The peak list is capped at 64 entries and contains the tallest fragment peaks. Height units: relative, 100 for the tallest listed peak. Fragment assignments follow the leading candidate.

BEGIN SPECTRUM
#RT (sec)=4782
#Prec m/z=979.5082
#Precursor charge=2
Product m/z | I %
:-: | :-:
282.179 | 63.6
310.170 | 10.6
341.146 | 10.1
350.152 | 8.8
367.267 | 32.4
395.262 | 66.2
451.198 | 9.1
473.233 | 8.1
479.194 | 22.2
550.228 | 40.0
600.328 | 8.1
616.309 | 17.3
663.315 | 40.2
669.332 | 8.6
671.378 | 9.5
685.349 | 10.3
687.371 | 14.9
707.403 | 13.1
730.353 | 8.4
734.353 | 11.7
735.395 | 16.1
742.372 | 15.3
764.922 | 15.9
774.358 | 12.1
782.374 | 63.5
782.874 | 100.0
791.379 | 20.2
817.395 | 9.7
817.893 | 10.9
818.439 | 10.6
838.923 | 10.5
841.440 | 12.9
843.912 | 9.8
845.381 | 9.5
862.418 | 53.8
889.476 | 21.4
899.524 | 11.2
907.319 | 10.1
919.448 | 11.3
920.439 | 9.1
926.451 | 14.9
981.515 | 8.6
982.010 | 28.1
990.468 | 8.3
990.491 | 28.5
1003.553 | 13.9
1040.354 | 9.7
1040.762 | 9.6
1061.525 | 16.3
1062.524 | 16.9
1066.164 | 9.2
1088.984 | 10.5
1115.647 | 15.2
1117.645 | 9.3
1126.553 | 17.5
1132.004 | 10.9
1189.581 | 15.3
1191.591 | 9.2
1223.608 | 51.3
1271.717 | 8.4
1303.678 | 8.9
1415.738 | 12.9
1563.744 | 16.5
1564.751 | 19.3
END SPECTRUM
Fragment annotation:
310.170 y2+
473.233 y3+
730.353 y5+
845.381 y6+
1126.553 y9+
1223.608 y10+
669.332 y11++
1563.744 y13+
782.374 y13++
838.923 y14++
282.179 b3+
395.262 b4+
735.395 b7+
367.267 a4+
707.403 a7+
341.146 internal-PEN
782.874 y13++ M+1
1564.751 y13+ M+1
Sequences that fit:
1. [+26.0157]-LAALPENPPAIDWAYYK	90%
Mods: an acetaldehyde adduct on the N-terminus
Explained intensity: 43%
Cleavages seen: 9 of 16
Protein's organism: Homo sapiens

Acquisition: Derived from Homo sapiens. Experimental condition: material: esophagogastric junction tissue. The enzyme used for digestion was trypsin. Measurements were performed with autoflex as the instrument.